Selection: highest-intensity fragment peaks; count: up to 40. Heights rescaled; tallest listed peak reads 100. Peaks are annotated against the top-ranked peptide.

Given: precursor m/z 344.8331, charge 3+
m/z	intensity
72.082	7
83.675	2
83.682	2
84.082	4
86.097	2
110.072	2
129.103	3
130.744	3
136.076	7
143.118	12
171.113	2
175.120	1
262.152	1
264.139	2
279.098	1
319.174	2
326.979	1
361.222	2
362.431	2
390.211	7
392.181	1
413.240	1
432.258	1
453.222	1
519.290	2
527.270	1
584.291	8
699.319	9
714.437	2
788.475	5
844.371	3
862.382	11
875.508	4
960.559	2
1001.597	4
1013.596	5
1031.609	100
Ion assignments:
mz,ion
72.082,immonium V
110.072,immonium H
136.076,immonium Y
143.118,a2
171.113,b2
175.120,y1
262.152,y2
264.139,y5++
319.174,y3
390.211,y4
527.270,y5
584.291,y6
699.319,y7
844.371,y8-H2O
862.382,y8
Ranking:
- AVYDGHAGSR | 0.99
Modifications: none; Chemical formula: C43H65N15O15; Theoretical neutral mass: 1031.4785 Da; Precursor error: -1.0 ppm; Bonds covered: 8 of 9; Protein: Protein phosphatase 1B (PPM1B, O75688); Organism: Homo sapiens; Neutral mass: 1031.477 Da; Order not shown by the fragments: A1-V2

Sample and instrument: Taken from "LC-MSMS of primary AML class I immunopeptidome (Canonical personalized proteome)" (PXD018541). organism=Homo sapiens. Recorded for this sample: material: xenograft tumor from NSG mouse; clinical group: acute myeloid leukemia; extract: MHC class I peptides. There was no protease digestion in this experiment. The instrument used was Q Exactive HF.